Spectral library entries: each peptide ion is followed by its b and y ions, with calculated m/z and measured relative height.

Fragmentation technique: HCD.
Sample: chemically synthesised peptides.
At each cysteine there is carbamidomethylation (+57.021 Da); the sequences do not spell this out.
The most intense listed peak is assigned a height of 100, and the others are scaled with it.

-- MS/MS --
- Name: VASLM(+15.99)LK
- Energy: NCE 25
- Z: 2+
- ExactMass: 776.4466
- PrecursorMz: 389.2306
MZ RA annotation
147.113 2 y1+
171.113 37 b2+
258.145 2 b3+
260.197 4 y2+
304.178 2 y5++
339.696 1 y6++
407.232 9 y3+
520.316 7 y4+
607.348 100 y5+
678.385 74 y6+

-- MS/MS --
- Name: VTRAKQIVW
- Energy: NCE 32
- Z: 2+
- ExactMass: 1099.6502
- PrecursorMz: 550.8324
MZ RA annotation
201.123 5 b2+
205.097 85 y1+
278.682 4 b5++
304.166 67 y2+
342.711 51 b6++
357.224 12 b3+
399.253 100 b7++
428.262 8 b4+
448.787 91 b8++
501.298 3 y8++
545.308 1 y4+
556.357 56 b5+
684.415 80 b6+
797.499 99 b7+
896.568 56 b8+
900.541 3 y7+
1001.589 1 y8+

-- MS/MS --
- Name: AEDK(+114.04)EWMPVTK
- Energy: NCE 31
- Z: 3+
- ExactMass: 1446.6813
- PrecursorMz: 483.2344
MZ RA annotation
147.113 16 y1+
201.087 6 b2+
222.644 24 y4++
248.160 39 y2+
288.165 2 y5++
347.229 8 y3+
437.190 2 b6++
444.282 100 y4+
502.711 2 b7++
558.252 5 b4+
575.322 19 y5+
687.294 14 b5+
761.401 13 y6+
873.374 23 b6+
890.444 11 y7+
1004.414 2 b7+

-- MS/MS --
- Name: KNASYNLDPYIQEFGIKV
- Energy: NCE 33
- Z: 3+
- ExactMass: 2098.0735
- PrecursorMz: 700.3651
MZ RA annotation
118.086 10 y1+
243.145 7 b2+
246.181 100 y2+
282.181 2 y5++
314.182 12 b3+
339.664 13 b6++
359.265 6 y3+
396.206 5 b7++
401.214 23 b4+
410.732 2 y7++
416.287 22 y4+
453.719 13 b8++
467.274 4 y8++
548.805 2 y9++
563.355 31 y5+
564.278 30 b5+
583.777 2 b10++
597.332 60 y10++
640.320 2 b11++
678.321 76 b6+
692.398 26 y6+
704.349 2 b12++
768.870 2 b13++
791.405 23 b7+
820.456 46 y7+
906.432 87 b8+
933.540 41 y8+
1003.484 4 b9+
1096.604 17 y9+
1166.548 18 b10+
1193.656 42 y10+
1279.632 4 b11+
1308.683 2 y11+

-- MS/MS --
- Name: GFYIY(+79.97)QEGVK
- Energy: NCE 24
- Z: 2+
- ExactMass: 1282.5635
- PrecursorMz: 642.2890
MZ RA annotation
147.113 5 y1+
205.097 10 b2+
303.203 3 y3+
368.160 28 b3+
432.245 2 y4+
458.712 6 y7++
481.245 5 b4+
540.244 100 y8++
560.304 5 y5+
613.778 4 y9++
724.274 2 b5+
803.333 46 y6+
916.418 42 y7+
1079.481 23 y8+
1137.465 2 b9+

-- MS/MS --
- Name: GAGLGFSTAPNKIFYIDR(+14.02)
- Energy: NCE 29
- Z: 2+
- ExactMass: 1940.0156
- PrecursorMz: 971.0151
MZ RA annotation
186.087 2 b3+
189.135 18 y1+
299.171 3 b4+
304.162 3 y2+
356.193 3 b5+
503.261 4 b6+
580.309 4 y4+
590.330 3 y9++
625.848 3 y10++
719.888 17 y12++
727.377 14 y5+
762.378 8 b9+
793.422 15 y13++
821.933 30 y14++
840.461 7 y6+
878.475 8 y15++
906.986 19 y16++
942.504 3 y17++
1179.652 100 y9+
1214.653 4 b13+
1250.689 30 y10+
1351.737 22 y11+
1438.769 28 y12+
1585.837 7 y13+
1642.859 13 y14+
1752.896 9 b17+

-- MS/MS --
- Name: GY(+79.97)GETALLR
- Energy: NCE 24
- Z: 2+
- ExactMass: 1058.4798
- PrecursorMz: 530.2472
MZ RA annotation
175.119 24 y1+
288.203 31 y2+
301.058 76 b2+
358.080 18 b3+
401.287 32 y3+
472.324 35 y4+
487.122 29 b4+
501.736 7 y8++
573.372 65 y5+
588.170 11 b5+
659.207 11 b6+
702.414 13 y6+
759.436 100 y7+
772.291 11 b7+
885.375 8 b8+

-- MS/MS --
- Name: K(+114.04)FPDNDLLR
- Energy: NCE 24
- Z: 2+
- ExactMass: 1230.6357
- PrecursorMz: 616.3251
MZ RA annotation
175.119 2 y1+
390.214 34 b2+
401.287 2 y3+
421.722 2 y7++
630.357 3 y5+
745.384 2 y6+
842.437 100 y7+
989.505 5 y8+
1057.531 1 b8+